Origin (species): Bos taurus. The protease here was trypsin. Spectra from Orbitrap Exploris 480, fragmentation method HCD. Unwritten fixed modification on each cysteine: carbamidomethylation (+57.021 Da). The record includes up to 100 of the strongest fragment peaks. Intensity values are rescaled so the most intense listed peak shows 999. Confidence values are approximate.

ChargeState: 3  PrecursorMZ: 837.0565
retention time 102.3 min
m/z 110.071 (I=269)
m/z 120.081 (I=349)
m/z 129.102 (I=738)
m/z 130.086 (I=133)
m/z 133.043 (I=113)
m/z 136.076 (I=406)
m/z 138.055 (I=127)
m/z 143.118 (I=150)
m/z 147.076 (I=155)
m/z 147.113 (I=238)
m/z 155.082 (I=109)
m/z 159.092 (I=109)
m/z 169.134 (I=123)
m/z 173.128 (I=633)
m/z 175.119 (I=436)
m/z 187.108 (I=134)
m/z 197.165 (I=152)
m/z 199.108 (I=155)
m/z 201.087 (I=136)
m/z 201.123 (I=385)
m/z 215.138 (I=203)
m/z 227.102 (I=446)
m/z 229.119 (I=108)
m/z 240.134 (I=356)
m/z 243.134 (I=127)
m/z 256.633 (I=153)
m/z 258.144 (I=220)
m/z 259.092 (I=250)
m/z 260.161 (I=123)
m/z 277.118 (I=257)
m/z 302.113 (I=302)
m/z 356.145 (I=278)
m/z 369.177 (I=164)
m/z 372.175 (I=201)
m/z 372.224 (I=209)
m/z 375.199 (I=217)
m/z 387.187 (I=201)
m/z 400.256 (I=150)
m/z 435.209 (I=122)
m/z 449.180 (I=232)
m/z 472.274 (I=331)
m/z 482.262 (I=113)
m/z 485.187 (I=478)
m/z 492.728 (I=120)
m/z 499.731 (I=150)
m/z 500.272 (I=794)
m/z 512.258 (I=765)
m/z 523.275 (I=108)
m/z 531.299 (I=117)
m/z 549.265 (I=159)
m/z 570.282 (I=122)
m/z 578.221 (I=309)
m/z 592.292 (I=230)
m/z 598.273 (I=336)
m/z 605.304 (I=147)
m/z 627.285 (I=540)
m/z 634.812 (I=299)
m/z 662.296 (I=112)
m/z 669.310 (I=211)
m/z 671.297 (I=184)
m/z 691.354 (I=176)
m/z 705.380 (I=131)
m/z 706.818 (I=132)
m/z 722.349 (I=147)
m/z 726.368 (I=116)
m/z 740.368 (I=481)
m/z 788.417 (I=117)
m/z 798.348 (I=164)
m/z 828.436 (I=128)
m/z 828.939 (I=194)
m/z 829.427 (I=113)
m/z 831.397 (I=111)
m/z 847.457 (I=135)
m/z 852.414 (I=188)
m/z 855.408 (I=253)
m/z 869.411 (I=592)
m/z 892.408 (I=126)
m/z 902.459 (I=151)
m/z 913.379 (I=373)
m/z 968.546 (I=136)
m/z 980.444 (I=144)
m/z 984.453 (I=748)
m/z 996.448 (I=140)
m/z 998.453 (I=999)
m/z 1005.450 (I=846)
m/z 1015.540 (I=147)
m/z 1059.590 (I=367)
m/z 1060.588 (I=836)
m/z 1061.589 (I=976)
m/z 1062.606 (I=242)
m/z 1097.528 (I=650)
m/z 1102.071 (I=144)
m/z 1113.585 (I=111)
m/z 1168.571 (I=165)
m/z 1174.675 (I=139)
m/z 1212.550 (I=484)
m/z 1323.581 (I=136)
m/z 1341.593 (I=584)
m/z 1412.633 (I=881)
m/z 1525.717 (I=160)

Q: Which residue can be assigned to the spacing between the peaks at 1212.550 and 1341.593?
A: The step is 129.043; glutamate (E) has residue mass 129.043 and matches it.

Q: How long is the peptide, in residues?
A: Peptide length = 21 residues.

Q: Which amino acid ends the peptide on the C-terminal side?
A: Arginine [R].

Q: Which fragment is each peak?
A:
175.119	y1
375.199	y3
512.258	y4
256.633	y4(2+)
627.285	y5
740.368	y6
869.411	y7
435.209	y7(2+)
998.453	y8
499.731	y8(2+)
1212.550	y10
1341.593	y11
671.297	y11(2+)
1525.717	y13
892.408	y15(2+)
1005.450	y17(2+)
258.144	b2
387.187	b3
500.272	b4
726.368	b6
855.408	b7
984.453	b8
492.728	b8(2+)
1097.528	b9
1168.571	b10
1412.633	b12
706.818	b12(2+)
980.444	y8-H2O
1323.581	y11-H2O
662.296	y11-H2O(2+)
996.448	y17-H2O(2+)
240.134	b2-H2O
369.177	b3-H2O
482.262	b4-H2O
472.274	a4
199.108	internal PE-CO
201.087	internal AE
201.123	internal VE-CO
215.138	internal EI-CO
227.102	internal PE
229.119	internal VE
243.134	internal EI
259.092	internal EE
356.145	internal PEE
372.175	internal EEI
485.187	internal PEEE
598.273	internal PEEEL
669.310	internal PEEELA
110.071	immonium H

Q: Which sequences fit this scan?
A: KEEIPEEELAEDVEEIDHAER - 99%